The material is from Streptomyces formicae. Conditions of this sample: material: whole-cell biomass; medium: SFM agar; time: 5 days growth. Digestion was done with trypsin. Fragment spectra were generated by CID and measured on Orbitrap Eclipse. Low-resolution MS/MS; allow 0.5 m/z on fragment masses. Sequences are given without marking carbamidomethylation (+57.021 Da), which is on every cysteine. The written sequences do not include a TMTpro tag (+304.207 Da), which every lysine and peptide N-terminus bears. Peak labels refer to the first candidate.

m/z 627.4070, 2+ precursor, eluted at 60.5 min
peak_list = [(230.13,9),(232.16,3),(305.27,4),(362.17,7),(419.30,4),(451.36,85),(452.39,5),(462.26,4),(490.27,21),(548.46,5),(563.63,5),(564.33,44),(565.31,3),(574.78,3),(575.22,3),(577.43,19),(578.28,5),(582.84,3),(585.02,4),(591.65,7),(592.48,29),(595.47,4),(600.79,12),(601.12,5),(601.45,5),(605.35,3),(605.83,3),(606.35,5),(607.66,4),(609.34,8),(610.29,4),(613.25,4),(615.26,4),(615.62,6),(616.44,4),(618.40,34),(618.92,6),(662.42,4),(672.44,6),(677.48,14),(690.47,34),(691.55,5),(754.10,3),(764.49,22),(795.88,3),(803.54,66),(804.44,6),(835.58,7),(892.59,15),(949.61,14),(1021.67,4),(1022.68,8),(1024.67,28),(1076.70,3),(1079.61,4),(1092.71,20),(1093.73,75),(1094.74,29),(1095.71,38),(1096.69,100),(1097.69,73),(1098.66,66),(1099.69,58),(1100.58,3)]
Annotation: 451.36 is y1 +K; 564.33 is y2 +I; 677.48 is y3 +L; 764.49 is y4 +S; 835.58 is y5 +A; 892.59 is y6 +G; 362.17 is b1 +G; 419.30 is b2 +G; 490.27 is b3 +A; 577.43 is b4 +S; 690.47 is b5 +L; 803.54 is b6 +I; 672.44 is b5-18; 462.26 is a3; 662.42 is a5; 618.40 is parent-18(2+); 452.39 is y1 iso1; 565.31 is y2 iso1; 578.28 is b4 iso1; 691.55 is b5 iso1; 804.44 is b6 iso1
Call: GGASLIK
Estimated confidence: very strong, 99%
Runners-up: none
Modified residues: only the fixed ones
Chemical formula: C44[13C]14H102N10[15N]4O15
Mass error: -0.5 ppm
Bond coverage: 6 of 6
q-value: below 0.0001
Protein: Gamma-glutamyl phosphate reductase (proA, A0A291Q8B3)
Location: 215-221
Neutral mass: 1252.799 Da
Residues whose order the peaks leave open: none